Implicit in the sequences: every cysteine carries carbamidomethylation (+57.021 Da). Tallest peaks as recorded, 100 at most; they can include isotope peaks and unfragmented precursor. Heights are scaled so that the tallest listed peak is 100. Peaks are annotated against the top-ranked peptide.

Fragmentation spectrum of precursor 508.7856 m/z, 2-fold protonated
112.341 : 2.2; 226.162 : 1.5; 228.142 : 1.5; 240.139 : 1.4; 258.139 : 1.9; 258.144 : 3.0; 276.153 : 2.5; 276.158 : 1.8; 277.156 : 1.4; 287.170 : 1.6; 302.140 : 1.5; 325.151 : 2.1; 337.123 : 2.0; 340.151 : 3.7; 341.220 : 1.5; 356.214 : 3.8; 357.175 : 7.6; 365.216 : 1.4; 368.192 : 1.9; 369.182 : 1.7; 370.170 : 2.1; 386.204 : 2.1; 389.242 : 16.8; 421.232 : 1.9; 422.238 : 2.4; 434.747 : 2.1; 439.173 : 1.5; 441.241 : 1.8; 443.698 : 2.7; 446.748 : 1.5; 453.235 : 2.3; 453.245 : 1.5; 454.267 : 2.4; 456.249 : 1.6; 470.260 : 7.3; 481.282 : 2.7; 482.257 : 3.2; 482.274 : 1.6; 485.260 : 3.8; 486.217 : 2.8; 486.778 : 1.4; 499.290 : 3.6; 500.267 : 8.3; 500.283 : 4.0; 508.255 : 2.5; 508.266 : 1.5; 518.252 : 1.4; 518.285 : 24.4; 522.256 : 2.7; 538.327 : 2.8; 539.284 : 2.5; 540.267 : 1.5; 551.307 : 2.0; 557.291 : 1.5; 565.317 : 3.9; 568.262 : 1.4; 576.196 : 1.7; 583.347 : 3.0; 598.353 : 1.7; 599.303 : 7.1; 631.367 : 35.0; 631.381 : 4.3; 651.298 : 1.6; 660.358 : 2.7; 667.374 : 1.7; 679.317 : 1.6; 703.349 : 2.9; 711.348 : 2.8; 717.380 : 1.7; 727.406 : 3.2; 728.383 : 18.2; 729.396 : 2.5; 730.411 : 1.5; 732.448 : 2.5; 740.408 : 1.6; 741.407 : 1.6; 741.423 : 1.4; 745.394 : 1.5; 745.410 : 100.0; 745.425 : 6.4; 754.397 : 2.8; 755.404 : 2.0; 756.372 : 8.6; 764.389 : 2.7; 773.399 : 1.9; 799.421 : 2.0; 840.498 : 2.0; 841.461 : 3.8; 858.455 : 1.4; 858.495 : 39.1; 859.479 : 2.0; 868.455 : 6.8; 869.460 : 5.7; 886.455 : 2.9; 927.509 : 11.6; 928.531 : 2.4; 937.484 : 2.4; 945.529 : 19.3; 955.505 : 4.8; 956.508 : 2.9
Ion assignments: 276.15 = y2 +EK | 389.24 = y3 +L | 518.29 = y4 +E | 631.37 = y5 +L | 745.41 = y6 +N | 858.50 = y7 +L | 945.53 = y8 +S | 386.20 = b4 | 499.29 = b5 +L | 741.42 = b7 +EL | 258.14 = y2-H2O | 727.41 = y6-H2O | 728.38 = y6-NH3 | 840.50 = y7-H2O | 841.46 = y7-NH3 | 421.23 = y7-NH3^2+ | 927.51 = y8-H2O | 368.19 = b4-H2O | 369.18 = b4-NH3 | 481.28 = b5-H2O | 482.26 = b5-NH3 | 500.27 = precursor-NH3^2+ | 341.22 = internal LNL | 357.18 = internal NLE | 470.26 = internal LNLE | 485.26 = internal LELE
Proposed peptide: ASLNLELEK (0.99)
Modifications: none
Theoretical neutral mass: 1015.5550 Da
Explained intensity: 64%
Backbone bonds with an ion: 7 of 8
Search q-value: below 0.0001

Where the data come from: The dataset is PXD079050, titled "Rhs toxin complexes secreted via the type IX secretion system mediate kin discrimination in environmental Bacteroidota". This one is from Chryseobacterium nematophagum. Experimental condition: material: culture supernatant (secreted proteins); time: overnight culture; extract: TCA precipitation. Peptides were produced with trypsin as the protease. Source instrument: timsTOF HT.